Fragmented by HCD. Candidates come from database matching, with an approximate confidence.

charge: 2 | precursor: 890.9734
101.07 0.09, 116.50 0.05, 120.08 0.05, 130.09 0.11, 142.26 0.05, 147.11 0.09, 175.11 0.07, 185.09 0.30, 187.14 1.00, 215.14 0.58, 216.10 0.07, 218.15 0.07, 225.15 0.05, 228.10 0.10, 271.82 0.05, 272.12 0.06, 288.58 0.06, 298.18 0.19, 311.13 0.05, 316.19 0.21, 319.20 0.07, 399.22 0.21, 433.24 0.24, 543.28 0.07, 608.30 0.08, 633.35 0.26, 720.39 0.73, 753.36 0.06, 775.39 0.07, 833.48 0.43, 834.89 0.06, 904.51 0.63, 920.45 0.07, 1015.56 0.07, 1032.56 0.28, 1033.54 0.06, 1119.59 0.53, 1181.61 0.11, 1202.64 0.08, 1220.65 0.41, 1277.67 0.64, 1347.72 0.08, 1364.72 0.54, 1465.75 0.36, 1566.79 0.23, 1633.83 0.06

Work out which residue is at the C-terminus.
The residue is lysine (K).

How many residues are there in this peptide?
18 residues long.

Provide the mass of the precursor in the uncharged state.
1779.932 Da = 2 × (m/z − 1.00728).

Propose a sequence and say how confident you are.
TLTTSGTSQALSSLNTAK (99%)

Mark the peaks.
147.11 = y1 | 218.15 = y2 | 319.20 = y3 | 433.24 = y4 | 633.35 = y6 | 720.39 = y7 | 833.48 = y8 | 904.51 = y9 | 1032.56 = y10 | 1119.59 = y11 | 1220.65 = y12 | 1277.67 = y13 | 1364.72 = y14 | 1465.75 = y15 | 1566.79 = y16 | 215.14 = b2 | 316.19 = b3 | 130.09 = y1-NH3 | 1015.56 = y10-NH3 | 1202.64 = y12-H2O | 775.39 = y16-NH3^2 | 298.18 = b3-H2O | 399.22 = b4-H2O | 543.28 = b6-H2O | 187.14 = a2 | 216.10 = int. SQ | 101.07 = imm(Q)

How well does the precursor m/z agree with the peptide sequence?
We calculate m/z 890.9680, so the error is +6.1 ppm.

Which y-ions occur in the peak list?
y1, y2, y3, y4, y6, y7, y8, y9, y10, y11, y12, y13, y14, y15 and y16.